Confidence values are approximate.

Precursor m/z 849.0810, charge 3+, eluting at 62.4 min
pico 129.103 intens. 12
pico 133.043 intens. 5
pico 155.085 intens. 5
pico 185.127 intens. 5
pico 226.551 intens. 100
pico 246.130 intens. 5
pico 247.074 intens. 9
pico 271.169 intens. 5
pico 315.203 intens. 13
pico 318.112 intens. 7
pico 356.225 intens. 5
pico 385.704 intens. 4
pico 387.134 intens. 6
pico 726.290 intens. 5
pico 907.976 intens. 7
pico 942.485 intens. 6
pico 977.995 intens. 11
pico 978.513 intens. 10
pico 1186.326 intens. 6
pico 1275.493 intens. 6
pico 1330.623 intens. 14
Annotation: {"315.203": "y3+", "1330.623": "y11+", "942.485": "y17++", "977.995": "y18++", "247.074": "b2+", "318.112": "b3+", "129.103": "y1-H2O+", "133.043": "immonium C(cam)"}
Top candidate: MDAC(cam)IAAAGILKPHTDC(cam)LEYPAK - 90%
Modified residues: carbamidomethylation on C4 and carbamidomethylation on C17; Molecular formula: C110H177N29O34S3; Monoisotopic mass: 2544.2175 Da; Matched intensity: 31%; Cleavages seen: 6 of 22

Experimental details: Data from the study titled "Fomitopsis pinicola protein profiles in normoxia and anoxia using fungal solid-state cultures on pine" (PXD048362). Sample origin: Fomitopsis pinicola. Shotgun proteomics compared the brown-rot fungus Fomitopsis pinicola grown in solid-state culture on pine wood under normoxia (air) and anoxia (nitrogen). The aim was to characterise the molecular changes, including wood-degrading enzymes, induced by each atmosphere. The proteins had been digested by trypsin. Run on Orbitrap Exploris 480.